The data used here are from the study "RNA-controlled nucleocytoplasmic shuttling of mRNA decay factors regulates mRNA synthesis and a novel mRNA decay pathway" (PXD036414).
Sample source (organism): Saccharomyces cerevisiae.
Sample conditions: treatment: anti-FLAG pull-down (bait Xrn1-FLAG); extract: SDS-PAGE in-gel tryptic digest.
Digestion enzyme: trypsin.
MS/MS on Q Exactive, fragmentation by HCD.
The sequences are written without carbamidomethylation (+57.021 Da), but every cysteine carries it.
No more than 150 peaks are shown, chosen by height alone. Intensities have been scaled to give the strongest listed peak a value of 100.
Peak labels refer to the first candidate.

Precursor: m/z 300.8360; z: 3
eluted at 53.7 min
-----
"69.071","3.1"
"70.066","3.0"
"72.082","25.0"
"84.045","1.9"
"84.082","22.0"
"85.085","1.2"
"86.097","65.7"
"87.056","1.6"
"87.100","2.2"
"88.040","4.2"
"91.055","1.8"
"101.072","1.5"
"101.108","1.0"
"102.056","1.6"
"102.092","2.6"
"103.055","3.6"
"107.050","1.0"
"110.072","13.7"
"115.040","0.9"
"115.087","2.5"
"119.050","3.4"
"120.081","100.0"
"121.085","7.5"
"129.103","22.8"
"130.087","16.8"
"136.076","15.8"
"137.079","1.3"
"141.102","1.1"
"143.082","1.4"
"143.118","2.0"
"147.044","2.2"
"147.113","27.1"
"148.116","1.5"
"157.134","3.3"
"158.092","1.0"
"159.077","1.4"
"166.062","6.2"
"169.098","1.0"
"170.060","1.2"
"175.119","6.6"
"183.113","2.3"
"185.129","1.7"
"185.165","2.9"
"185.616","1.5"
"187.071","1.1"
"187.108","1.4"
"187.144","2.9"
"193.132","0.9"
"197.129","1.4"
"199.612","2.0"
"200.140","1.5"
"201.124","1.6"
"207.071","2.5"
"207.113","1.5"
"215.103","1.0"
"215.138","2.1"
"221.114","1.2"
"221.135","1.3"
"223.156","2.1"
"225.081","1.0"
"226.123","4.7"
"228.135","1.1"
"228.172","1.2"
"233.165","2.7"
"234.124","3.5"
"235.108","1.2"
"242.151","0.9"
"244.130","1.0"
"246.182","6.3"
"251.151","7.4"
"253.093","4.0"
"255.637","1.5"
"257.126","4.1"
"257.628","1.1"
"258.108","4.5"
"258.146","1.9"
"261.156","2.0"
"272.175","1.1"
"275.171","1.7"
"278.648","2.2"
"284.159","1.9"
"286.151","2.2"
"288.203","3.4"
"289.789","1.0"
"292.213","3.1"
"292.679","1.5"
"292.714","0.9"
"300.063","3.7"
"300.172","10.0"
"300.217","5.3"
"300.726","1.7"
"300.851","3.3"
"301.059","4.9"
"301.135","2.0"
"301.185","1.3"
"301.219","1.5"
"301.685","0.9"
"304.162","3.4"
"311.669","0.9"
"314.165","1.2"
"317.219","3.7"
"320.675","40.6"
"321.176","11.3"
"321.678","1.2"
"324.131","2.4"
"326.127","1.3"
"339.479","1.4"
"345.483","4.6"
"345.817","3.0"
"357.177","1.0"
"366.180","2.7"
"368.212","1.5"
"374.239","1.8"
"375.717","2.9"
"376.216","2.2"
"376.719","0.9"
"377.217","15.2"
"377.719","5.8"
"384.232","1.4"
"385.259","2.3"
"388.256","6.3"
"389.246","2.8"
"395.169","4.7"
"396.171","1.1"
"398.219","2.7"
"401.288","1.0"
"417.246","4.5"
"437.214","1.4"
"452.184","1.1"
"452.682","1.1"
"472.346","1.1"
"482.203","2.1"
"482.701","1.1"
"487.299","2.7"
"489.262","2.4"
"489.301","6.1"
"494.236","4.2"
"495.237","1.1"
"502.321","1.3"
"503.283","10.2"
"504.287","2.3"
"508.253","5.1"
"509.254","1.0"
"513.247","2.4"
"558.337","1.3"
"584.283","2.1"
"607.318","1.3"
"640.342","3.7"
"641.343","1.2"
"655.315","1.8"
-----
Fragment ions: y1 at 147.113, y2 at 246.182, y3 at 317.219, y4 at 388.256, y5 at 503.283, y6 at 640.342, y6^2 at 320.675, y7^2 at 377.217, b3 at 398.219, b3^2 at 199.612, b4 at 513.247, b4^2 at 257.126, b5 at 584.283, b6 at 655.315, y1-H2O at 129.103, y1-NH3 at 130.087, y2-H2O at 228.172, y6-H2O^2 at 311.669, y7-H2O^2 at 368.212, a2 at 233.165, internal-AA-CO at 115.087, internal-AA at 143.082, internal-DA-CO at 159.077, internal-DA at 187.071, internal-IH-CO at 223.156, internal-AAV at 242.151, internal-IH at 251.151, internal-HD at 253.093, internal-DAA at 258.108, internal-HDA at 324.131, internal-DAAV at 357.177, internal-IHD at 366.180, internal-HDAA at 395.169, internal-IHDA at 437.214, Imm-V at 72.082, Imm-K-NH3 at 84.082, Imm-L/I at 86.097, Imm-D at 88.040, Imm-K at 101.108, Imm-H at 110.072, Imm-F at 120.081, Imm-K-NH3 13C at 85.085, Imm-L/I 13C at 87.100, Imm-F 13C at 121.085, y1 13C at 148.116, b4^2 13C at 257.628, y6^2 13C at 321.176, y6^2 13C2 at 321.678, y7^2 13C at 377.719, internal-HDAA 13C at 396.171, y5 13C at 504.287, y6 13C at 641.343
Peptide call: FIHDAAVK
Estimated probability: 99%
PTMs: none; Molecular formula: C42H65N11O11; Monoisotopic mass: 899.4865 Da; Error: -0.4 ppm; Cleavages seen: 7 of 7; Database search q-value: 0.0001; Observed mass: 899.486 Da